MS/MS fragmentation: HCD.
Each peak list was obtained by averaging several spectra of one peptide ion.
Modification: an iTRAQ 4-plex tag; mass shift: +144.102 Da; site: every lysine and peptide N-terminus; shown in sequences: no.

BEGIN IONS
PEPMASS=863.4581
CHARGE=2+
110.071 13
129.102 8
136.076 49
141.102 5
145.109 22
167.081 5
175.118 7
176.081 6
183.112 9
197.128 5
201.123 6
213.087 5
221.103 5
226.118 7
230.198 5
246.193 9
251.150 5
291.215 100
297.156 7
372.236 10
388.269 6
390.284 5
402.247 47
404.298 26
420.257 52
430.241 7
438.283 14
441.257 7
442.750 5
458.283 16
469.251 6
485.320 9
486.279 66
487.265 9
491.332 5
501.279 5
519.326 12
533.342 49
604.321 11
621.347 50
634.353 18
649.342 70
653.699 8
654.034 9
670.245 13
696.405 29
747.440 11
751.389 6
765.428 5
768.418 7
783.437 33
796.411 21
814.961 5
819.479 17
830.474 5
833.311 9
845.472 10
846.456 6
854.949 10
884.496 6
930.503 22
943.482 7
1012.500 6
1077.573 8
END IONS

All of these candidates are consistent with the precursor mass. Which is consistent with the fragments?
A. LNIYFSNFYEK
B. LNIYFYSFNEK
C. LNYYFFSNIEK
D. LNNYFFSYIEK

Choose D, LNNYFFSYIEK. The b and y ion matches total 4 for A, 5 for B, 5 for C and 12 for D.

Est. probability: 0.99
Fragment ions:
imm Y	136.08
tag ion	145.11
a1	230.20
y1	291.22
b2	372.24
y2-H2O	402.25
y2	420.26
a3	458.28
b3-NH3	469.25
b3	486.28
y3	533.34
a4	621.35
b4	649.34
y4	696.41
y5-H2O	765.43
a5	768.42
y5	783.44
b5	796.41
p-NH3(2+)	854.95
y6	930.50
b6	943.48
b7-H2O	1012.50
y7	1077.57